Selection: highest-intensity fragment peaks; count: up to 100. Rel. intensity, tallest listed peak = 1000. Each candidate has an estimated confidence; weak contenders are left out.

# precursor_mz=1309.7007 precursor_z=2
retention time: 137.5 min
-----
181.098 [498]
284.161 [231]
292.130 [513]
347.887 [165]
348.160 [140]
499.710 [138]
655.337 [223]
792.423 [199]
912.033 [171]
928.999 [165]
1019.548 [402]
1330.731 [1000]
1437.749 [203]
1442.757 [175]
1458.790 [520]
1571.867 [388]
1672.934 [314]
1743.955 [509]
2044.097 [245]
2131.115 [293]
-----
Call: YQPVSGATAATIQPTIGAVQVTTSTR 0.90
Mods: none
Mass error: +6.0 ppm
Matched intensity: 71%
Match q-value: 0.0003
Cleavage: one end was not made by the enzyme
Peak identities: [(284.161, "int. PVS"), (292.130, "b(2)"), (792.423, "y(7)"), (1019.548, "y(10)"), (1330.731, "y(13)"), (1458.790, "y(14)"), (1571.867, "y(15)"), (1672.934, "y(16)"), (1743.955, "y(17)"), (2044.097, "y(21)"), (2131.115, "y(22)")]

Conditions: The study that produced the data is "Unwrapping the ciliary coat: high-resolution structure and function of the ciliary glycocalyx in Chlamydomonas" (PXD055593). Organism(s): Chlamydomonas reinhardtii. Conditions of this sample: strain: M32; genotype: wild type; material: isolated cilia. Proteins were subjected to digestion with trypsin. Mass spectrometer: Q Exactive HF. Fragmentation method: HCD.